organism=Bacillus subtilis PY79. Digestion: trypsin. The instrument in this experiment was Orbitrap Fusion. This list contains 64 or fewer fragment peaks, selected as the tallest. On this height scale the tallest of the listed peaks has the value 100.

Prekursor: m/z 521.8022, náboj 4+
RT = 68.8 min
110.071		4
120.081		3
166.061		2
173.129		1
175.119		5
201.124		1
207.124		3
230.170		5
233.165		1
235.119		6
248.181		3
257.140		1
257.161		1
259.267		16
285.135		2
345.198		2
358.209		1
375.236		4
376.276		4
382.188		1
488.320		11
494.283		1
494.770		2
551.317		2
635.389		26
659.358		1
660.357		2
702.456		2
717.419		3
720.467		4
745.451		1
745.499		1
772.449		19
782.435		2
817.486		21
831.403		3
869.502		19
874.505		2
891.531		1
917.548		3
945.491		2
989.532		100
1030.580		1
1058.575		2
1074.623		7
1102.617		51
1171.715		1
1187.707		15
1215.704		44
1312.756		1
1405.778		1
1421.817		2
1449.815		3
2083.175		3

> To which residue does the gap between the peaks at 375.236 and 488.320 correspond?
Difference 113.084, in line with leucine or isoleucine (L/I) (residue mass 113.084).

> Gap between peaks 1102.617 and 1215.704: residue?
The gap comes to 113.087. The residue that fits is leucine or isoleucine (L/I), residue mass 113.084.

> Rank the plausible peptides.
* (+229.16)-DK(+229.16)N(+0.98)GDLLPHFITVR	firm, 99%

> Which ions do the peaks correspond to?
989.53,b5
1102.62,b6
1215.70,b7
635.39,y5
817.49,b3
772.45,y6
869.50,y7
1187.71,a7
488.32,y4
1074.62,a6
235.12,PH internal
175.12,y1
230.17,whole tag
110.07,immonium H
375.24,y3
207.12,PH-CO internal
1449.82,b9
120.08,immonium F
874.51,b4
1421.82,a9
285.14,HF internal
345.20,b1
702.46,b2
1312.76,b8
358.21,y3-NH3
201.12,TV internal
173.13,TV-CO internal
382.19,PHF internal
257.16,y2-NH3
257.14,HF-CO internal

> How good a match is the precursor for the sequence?
Calculation gives m/z 521.8031, hence an error of -1.7 ppm.

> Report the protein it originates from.
Glycine--tRNA ligase beta subunit (glyS, P54381), residues 289 to 302.